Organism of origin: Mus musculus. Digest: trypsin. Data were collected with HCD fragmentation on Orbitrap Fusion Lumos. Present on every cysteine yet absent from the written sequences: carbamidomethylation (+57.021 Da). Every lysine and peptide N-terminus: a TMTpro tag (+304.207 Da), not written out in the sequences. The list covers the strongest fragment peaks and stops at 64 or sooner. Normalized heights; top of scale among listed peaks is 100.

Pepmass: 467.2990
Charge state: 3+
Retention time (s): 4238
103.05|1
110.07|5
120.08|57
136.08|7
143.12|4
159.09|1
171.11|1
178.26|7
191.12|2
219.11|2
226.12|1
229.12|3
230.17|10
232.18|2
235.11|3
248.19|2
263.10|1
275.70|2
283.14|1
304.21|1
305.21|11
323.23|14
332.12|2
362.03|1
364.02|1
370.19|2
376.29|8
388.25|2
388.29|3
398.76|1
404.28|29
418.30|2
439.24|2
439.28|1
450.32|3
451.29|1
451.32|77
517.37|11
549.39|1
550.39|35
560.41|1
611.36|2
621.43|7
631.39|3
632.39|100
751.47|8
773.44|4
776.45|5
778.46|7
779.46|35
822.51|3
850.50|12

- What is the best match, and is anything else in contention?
  VIDFAVK (prob. 99%)

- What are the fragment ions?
  * 632.39 = b3+
* 451.32 = y1+
* 120.08 = immonium F
* 779.46 = b4+
* 550.39 = y2+
* 404.28 = b1+
* 850.50 = b5+
* 517.37 = b2+
* 305.21 = cleaved tag
* 751.47 = y4-NH3+
* 376.29 = a1+
* 621.43 = y3+
* 143.12 = int. AV-CO
* 229.12 = int. ID
* 235.11 = int. DF-CO
* 822.51 = a5+
* 275.70 = y2++
* 191.12 = int. FA-CO
* 219.11 = int. FA
* 171.11 = int. AV
* 263.10 = int. DF

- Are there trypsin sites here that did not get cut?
  None present.